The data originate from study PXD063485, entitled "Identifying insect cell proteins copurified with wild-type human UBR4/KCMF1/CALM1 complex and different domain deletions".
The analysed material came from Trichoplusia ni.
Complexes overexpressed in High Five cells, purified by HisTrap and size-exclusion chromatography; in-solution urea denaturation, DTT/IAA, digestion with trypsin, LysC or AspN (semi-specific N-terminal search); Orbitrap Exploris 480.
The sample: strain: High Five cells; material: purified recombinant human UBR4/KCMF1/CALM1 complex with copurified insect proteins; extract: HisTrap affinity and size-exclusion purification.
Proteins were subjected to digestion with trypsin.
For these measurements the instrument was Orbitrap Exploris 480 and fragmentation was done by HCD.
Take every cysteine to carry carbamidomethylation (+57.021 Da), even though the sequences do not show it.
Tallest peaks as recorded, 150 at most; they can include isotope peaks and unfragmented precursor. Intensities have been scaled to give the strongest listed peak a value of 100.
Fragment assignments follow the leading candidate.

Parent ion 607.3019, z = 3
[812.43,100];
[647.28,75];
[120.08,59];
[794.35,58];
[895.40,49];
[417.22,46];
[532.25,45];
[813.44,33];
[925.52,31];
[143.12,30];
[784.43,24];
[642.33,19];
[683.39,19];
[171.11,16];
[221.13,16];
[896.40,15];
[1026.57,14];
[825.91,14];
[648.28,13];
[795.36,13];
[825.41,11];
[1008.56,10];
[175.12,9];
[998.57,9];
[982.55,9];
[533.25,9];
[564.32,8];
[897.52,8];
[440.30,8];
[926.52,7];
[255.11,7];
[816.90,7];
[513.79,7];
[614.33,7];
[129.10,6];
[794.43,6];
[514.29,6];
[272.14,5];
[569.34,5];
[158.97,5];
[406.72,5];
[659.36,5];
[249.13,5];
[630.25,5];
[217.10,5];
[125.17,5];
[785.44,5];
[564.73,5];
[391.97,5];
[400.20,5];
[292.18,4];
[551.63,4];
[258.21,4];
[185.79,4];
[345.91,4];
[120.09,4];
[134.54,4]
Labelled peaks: y1 175.12; y4 417.22; y5 532.25; y6 647.28; y7 794.35; y8 895.40; y14++ 825.41; b2 171.11; b4 440.30; b5 569.34; b6 683.39; b7 812.43; b7++ 406.72; b8 925.52; b9 1026.57; b9++ 513.79; y2-NH3 272.14; y4-NH3 400.20; y6-NH3 630.25; y14-NH3++ 816.90; b7-H2O 794.43; b9-H2O 1008.56; a2 143.12; a7 784.43; a8 897.52; a9 998.57; internal-TF-CO 221.13; internal-TF 249.13; imm F 120.08; b9++ M+1 514.29; y5 M+1 533.25; y6 M+1 648.28; a7 M+1 785.44; y7 M+1 795.36; b7 M+1 813.44; y14++ M+1 825.91; y8 M+1 896.40; b8 M+1 926.52
Proposed peptide: AVIRENELTFDDGANR [99%]
Modified residues: none
Calculated monoisotopic mass: 1818.8860 Da
Mass error: -1.2 ppm
Matched intensity: 87%
Bonds covered: 11 of 15
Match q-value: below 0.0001
Protein match: Chromodomain-helicase-DNA-binding protein Mi-2 homolog isoform X1 (LOC113504594, A0A7E5WPT3)
Organism: Trichoplusia ni
Neutral mass: 1818.884 Da
Order taken from the database: A1-V2, I3-R4, G13-N15